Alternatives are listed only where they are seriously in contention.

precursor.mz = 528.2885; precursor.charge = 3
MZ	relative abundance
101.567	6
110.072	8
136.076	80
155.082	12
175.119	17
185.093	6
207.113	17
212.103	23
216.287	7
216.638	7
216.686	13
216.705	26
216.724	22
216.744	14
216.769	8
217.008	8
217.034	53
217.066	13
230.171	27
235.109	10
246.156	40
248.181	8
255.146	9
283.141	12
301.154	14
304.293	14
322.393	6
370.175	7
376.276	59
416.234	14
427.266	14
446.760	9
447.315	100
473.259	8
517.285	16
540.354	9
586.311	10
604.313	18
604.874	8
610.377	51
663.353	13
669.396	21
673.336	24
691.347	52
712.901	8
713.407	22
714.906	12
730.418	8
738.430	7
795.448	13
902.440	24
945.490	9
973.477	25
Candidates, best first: {"[+229.1629]-GETSSPGGAYAK[+229.1629]": 0.99}
Modifications: a TMT 6/10/11-plex tag on the N-terminus and a TMT 6/10/11-plex tag on K12; Elemental formula: C63[13C]8H113N15[15N]2O23; Theoretical neutral mass: 1581.8404 Da; Observed mass: 1581.844 Da; Order not shown by the fragments: G1-E2
Fragment assignments:
| m/z | ion |
|---|---|
| 376.276 | y1 |
| 447.315 | y2 |
| 610.377 | y3 |
| 738.430 | y5 |
| 795.448 | y6 |
| 446.760 | y7^2 |
| 416.234 | b2 |
| 517.285 | b3 |
| 604.313 | b4 |
| 691.347 | b5 |
| 902.440 | b8 |
| 973.477 | b9 |
| 586.311 | b4-H2O |
| 673.336 | b5-H2O |
| 663.353 | a5 |
| 945.490 | a9 |
| 155.082 | PG internal |
| 185.093 | SP internal |
| 207.113 | AY-CO internal |
| 212.103 | PGG internal |
| 235.109 | AY internal |
| 283.141 | PGGA internal |
| 136.076 | immonium Y |
| 230.171 | intact tag |

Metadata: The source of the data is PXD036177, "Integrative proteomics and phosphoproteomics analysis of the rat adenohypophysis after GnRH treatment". Material from Rattus norvegicus was analysed. Conditions of this sample: material: adenohypophysis; multiplexed conditions: negative control and GnRH (gonadorelin) treated. Enzyme: trypsin. Setup: Q Exactive HF, HCD.